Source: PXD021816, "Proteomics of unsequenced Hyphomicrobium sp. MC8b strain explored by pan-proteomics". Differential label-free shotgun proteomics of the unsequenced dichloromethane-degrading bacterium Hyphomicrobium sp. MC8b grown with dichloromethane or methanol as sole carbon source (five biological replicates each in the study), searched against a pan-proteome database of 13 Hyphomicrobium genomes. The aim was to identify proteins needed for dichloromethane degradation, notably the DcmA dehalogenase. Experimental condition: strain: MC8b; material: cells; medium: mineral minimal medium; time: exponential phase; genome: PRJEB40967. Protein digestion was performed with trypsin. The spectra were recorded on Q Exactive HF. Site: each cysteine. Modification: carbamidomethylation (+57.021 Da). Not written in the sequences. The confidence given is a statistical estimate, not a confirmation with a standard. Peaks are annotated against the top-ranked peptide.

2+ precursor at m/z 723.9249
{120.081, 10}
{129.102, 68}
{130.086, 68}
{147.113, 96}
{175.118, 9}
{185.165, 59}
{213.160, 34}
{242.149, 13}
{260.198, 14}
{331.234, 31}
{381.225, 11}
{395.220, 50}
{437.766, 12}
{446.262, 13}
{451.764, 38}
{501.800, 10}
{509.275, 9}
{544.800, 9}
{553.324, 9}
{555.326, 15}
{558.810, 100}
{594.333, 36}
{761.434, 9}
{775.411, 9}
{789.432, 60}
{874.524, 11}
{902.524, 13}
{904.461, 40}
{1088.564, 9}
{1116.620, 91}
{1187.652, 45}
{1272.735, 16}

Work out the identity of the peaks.
147.11 y1 +K, 260.20 y2 +I, 331.23 y3 +A, 446.26 y4 +D, 553.32 y10++, 213.16 b2 +VL, 555.33 b5 +EGR, 789.43 b7 +PH, 395.22 b7++, 902.52 b8 +I, 451.76 b8++, 1116.62 b10 +VD, 558.81 b10++, 1187.65 b11 +A, 594.33 b11++, 129.10 y1-H2O, 130.09 y1-NH3, 874.52 y8-H2O, 437.77 y8-H2O++, 185.17 a2

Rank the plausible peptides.
VLEGRPHIVDAIK
P(correct): 99%
Could also be: n/a

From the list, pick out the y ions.
y1, y2, y3, y4 and y10.

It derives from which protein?
Carbamoyl phosphate synthase large chain (carB, N0B6J0, Hyphomicrobium denitrificans), residues 1012 to 1024.

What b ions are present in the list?
b2, b5, b7, b8, b10 and b11.